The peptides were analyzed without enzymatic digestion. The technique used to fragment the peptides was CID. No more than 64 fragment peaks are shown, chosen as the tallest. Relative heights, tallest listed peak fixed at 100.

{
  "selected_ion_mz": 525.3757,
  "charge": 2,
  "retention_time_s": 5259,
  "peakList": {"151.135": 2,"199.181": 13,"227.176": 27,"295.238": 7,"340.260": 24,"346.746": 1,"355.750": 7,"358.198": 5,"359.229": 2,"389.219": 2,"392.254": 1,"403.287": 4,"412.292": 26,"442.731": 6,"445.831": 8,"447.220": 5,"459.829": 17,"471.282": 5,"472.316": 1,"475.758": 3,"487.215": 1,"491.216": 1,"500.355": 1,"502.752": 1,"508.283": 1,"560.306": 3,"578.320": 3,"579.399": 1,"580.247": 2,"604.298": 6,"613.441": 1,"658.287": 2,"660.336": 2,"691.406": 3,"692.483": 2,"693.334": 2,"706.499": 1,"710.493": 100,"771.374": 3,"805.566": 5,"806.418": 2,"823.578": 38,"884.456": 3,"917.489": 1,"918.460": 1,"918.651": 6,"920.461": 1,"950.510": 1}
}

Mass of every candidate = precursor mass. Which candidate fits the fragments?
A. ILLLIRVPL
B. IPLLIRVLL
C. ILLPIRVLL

ILLPIRVLL, listed as C. b and y ions with a match: 8 for A, 7 for B and 13 for C.

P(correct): 0.99
Assigned peaks: 710.493: y6, 823.578: y7, 227.176: b2, 412.292: y7²⁺, 340.260: b3, 459.829: b8²⁺, 199.181: a2, 355.750: y6²⁺, 918.651: b8, 805.566: b7, 403.287: b7²⁺, 613.441: y5, 706.499: b6, 500.355: y4, 579.399: internal-PIRVL
Likely co-fragmented peptide: SLMM[Oxidation]TIINL, charge 2, m/z 526.28; its peaks: 359.229: y3, 472.316: y4, 580.247: b5, 693.334: b6, 806.418: b7, 920.461: b8